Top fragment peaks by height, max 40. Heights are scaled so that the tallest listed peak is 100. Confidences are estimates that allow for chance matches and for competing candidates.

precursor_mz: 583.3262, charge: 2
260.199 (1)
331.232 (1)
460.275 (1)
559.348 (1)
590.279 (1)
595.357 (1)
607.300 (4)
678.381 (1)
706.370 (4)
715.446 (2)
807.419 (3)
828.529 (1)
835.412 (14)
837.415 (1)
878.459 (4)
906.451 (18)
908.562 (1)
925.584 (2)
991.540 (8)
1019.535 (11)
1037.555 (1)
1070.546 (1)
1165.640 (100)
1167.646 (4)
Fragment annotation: y2 260.199, y3 331.232, y4 460.275, y5 559.348, b5-NH3 590.279, internal PLRVE 595.357, b5 607.300, b6 706.370, y6 715.446, a7 807.419, y7 828.529, b7 835.412, a8 878.459, b8 906.451, y8-NH3 908.562, y8 925.584, a9 991.540, b9 1019.535, precursor 1165.640
Hits:
- C[+39.9949]PPLRVEALK | medium, 75%

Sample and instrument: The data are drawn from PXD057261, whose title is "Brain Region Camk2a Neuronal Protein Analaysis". Sample source (organism): Mus musculus. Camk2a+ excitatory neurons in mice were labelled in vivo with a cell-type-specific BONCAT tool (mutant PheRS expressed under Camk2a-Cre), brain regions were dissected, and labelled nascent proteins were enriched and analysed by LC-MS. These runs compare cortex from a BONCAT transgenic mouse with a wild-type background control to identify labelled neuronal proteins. Recorded for this sample: extract: BONCAT-labelled protein enrichment (DBCO beads). The digest was prepared with trypsin. What were the spectra measured on? timsTOF Pro.